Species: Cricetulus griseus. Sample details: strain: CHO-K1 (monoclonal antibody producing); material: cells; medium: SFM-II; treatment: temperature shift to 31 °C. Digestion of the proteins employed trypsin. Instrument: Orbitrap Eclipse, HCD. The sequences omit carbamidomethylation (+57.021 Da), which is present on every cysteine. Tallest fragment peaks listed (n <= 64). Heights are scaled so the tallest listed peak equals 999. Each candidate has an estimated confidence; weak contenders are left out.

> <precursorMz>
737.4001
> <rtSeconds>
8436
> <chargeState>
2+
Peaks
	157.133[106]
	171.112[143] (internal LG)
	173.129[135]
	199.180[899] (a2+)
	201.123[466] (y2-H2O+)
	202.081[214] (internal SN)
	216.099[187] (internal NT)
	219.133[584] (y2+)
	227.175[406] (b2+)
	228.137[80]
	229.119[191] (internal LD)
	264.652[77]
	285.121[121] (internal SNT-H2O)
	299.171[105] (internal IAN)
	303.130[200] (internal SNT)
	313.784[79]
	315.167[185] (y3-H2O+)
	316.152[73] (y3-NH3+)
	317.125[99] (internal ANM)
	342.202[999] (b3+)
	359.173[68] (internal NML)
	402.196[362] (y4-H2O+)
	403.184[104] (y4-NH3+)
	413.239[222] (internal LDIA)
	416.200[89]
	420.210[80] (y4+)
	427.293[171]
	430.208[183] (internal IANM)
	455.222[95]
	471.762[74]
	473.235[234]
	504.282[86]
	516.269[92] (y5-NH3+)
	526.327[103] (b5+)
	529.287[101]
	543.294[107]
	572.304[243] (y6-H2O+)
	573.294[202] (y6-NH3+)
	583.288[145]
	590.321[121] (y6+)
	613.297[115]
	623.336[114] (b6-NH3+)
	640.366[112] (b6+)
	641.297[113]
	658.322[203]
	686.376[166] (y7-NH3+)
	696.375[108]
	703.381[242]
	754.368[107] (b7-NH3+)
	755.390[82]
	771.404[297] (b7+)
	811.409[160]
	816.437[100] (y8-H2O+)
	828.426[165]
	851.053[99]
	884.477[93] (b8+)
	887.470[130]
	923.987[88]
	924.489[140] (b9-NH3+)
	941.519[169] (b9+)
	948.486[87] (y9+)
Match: ILDIANMLGLSNTV
P(correct): 0.99
Other candidates: none
Modified residues: none; Chemical formula: C64H112N16O21S; Mass error: -3.5 ppm; Explained intensity: 72%; Backbone bonds with an ion: 9 of 13; Protein: Golgi SNAP receptor complex member 2 (Gosr2, A0A8C2MW78); Residues: 165-178; Termini: one end was not made by the enzyme; Order not fixed by the main ion series: I4-A5, S11-N12, T13-V14